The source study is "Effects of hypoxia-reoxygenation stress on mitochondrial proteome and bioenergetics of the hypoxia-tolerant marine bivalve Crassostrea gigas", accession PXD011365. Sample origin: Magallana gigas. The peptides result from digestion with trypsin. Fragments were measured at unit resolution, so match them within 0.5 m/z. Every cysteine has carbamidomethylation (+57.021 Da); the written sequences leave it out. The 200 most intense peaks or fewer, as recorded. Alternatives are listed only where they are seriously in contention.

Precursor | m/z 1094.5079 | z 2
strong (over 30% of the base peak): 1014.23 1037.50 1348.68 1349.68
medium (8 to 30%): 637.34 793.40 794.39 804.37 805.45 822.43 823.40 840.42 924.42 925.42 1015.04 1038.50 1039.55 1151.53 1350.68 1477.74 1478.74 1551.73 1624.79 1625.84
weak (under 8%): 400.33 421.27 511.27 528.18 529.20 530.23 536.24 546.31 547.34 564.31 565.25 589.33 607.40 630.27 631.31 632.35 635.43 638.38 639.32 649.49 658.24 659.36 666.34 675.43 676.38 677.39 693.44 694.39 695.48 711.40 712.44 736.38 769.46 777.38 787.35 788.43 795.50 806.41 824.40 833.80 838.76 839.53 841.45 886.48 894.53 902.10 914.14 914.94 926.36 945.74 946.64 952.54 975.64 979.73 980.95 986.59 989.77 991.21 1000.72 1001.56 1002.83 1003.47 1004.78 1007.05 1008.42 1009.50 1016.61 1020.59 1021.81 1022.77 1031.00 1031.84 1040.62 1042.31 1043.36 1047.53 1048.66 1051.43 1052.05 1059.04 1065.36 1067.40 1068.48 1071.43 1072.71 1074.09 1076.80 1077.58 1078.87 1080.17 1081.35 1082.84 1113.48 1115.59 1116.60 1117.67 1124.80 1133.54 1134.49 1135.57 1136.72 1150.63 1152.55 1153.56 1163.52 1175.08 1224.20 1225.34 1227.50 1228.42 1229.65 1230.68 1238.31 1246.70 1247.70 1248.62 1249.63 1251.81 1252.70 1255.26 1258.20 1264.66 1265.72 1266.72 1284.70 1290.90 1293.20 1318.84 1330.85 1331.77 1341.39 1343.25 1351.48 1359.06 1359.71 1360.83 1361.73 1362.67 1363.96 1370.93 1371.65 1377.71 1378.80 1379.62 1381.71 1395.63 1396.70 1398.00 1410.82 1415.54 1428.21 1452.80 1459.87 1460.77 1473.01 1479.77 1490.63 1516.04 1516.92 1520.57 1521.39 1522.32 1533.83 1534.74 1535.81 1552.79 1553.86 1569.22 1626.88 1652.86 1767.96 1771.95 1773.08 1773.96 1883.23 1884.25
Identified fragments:
- 421.27: y3 +DMR
- 637.34: y5 +TD
- 736.38: y6 +V
- 793.40: y7 +G
- 924.42: y8 +M
- 1037.50: y9 +L
- 1150.63: y10 +I
- 1348.68: y12 +PT
- 1477.74: y13 +E
- 1624.79: y14 +F
- 1771.95: y15 +F
- 564.31: b6
- 711.40: b7 +F
- 840.42: b8 +E
- 1038.50: b10 +PT
- 1151.53: b11 +I
- 1264.66: b12 +L
- 1395.63: b13 +M
- 1551.73: b15 +GV
- 546.31: b6-H2O
- 694.39: b7-NH3
- 822.43: b8-H2O
- 823.40: b8-NH3
- 1246.70: b12-H2O
- 1247.70: b12-NH3
- 1377.71: b13-H2O
- 1533.83: b15-H2O
- 1534.74: b15-NH3
- 804.37: y14-H2O^2 or y14-NH3^2
- 638.38: y5 M+1
- 695.48: b7-NH3 M+1
- 712.44: b7 M+1
- 794.39: y7 M+1
- 824.40: b8-NH3 M+1
- 841.45: b8 M+1
- 925.42: y8 M+1
- 1039.55: b10 M+1
- 1152.55: b11 M+1
- 1248.62: b12-NH3 M+1
- 1349.68: y12 M+1
- 1396.70: b13 M+1
- 1478.74: y13 M+1
- 1535.81: b15-NH3 M+1
- 1552.79: b15 M+1
- 1625.84: y14 M+1
- 1773.08: y15 M+1
Candidates, best first: {"STGGNFFEPTILMGVTDDMR": "99%"}
Chemical formula: C94H146N24O32S2
Monoisotopic mass: 2186.9976 Da
Precursor mass error: +1.6 ppm
Intensity explained: 55%
Backbone bonds with an ion: 11 of 19
Source protein: Succinate-semialdehyde dehydrogenase, mitochondrial (CGI_10008392, K1PV02)
Taxon: Magallana gigas